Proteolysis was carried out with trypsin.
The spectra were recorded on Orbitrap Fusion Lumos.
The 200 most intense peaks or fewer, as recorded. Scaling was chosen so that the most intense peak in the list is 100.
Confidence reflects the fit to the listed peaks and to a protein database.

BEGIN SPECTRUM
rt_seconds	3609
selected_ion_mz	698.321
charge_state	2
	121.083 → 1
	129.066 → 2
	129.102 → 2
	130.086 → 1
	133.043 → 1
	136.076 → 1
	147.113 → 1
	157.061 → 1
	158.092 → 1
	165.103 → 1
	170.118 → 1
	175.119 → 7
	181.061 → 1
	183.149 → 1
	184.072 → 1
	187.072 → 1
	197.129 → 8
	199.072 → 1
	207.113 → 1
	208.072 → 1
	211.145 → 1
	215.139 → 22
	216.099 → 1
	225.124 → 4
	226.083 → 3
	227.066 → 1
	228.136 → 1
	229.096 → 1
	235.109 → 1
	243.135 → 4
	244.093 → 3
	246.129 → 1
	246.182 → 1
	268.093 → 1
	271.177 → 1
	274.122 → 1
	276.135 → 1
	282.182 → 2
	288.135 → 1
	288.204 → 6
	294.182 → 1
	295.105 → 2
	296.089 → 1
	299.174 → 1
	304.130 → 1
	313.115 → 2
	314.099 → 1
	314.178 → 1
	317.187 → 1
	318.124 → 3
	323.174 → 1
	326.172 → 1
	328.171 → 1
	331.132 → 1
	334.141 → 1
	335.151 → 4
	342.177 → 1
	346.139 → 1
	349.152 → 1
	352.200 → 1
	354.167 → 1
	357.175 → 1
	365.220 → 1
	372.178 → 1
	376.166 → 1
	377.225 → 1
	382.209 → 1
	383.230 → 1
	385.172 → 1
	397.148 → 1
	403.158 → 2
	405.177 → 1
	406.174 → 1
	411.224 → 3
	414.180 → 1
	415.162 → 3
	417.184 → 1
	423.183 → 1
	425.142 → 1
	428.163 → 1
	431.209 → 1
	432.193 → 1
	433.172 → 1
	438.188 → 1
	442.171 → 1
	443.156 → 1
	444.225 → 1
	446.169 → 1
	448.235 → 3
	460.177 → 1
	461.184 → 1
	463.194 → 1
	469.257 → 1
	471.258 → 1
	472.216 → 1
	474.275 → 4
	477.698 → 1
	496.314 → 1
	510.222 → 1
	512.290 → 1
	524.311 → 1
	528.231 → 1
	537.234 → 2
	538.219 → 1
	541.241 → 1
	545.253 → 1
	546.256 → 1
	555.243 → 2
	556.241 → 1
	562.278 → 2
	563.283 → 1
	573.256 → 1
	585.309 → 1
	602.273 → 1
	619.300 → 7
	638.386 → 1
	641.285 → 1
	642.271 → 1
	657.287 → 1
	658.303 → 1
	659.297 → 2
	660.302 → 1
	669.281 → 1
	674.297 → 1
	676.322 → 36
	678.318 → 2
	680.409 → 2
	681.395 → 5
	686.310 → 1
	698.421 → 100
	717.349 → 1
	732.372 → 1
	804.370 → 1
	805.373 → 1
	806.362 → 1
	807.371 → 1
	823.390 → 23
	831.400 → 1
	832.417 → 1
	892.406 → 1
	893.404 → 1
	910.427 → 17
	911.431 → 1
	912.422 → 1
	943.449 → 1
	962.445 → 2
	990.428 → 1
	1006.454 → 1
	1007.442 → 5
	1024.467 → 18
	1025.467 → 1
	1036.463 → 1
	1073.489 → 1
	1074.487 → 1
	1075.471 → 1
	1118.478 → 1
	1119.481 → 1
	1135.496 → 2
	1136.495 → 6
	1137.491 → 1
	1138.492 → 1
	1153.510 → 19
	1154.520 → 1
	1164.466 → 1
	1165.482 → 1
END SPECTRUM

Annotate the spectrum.
y1 175.119
y2 335.151
y3 448.235
y4 562.278
y5 619.300
y6 676.322
y7 823.390
y8 910.427
y9 1024.467
y10 1153.510
b2 243.135
b3 372.178
b5 573.256
y1-17 158.092
y2-17 318.124
y3-17 431.209
y4-17 545.253
y5-17 602.273
y6-17 659.297
y7-17 806.362
y8-18 892.406
y9-18 1006.454
y9-17 1007.442
y10-18 1135.496
b2-18 225.124
b3-18 354.167
b5-18 555.243
a2 215.139
internal SF-28 207.113
internal EN-28 216.099
internal EN-18 226.083
internal NL 228.136
internal GGN 229.096
internal SF 235.109
internal EN 244.093
internal LC(+57.02)-28 246.129
internal LC(+57.02) 274.122
internal GGNL 342.177
internal NSF 349.152
internal IEN 357.175
internal NSFG 406.174
imm(C(cam)) 133.043
y4-17 M+1 546.256
y4 M+1 563.283
y6-17 M+1 660.302
y7-17 M+1 807.371
y8-18 M+1 893.404
y8 M+1 911.431
y9 M+1 1025.467
y10 M+1 1154.520

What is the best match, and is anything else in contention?
EIENSFGGNLC(+57.02)R - 99%

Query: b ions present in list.
b2, b3 and b5.

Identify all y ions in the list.
y1, y2, y3, y4, y5, y6, y7, y8, y9 and y10.